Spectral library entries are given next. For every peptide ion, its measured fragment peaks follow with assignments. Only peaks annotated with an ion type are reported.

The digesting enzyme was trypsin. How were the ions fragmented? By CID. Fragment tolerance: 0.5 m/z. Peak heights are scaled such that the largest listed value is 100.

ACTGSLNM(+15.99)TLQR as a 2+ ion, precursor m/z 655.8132
* 646.57 / 100 = parent-H2O²⁺
* 778.22 / 89 = y6
* 568.91 / 88 = y10²⁺
* 559.77 / 78 = y10-H2O²⁺
* 891.33 / 44 = y7
* 779.15 / 44 = y6 iso1
* 517.13 / 33 = y4
* 978.39 / 32 = y8
* 303.10 / 30 = y2
* 1008.15 / 29 = b10
* 664.29 / 25 = y5
* 533.11 / 20 = b6
* 515.07 / 15 = b6-H2O
* 416.06 / 15 = y3
* 990.33 / 14 = b10-H2O
* 794.22 / 12 = b8
* 1222.45 / 11 = y11-NH3
* 895.39 / 8 = b9
Match probability: 99%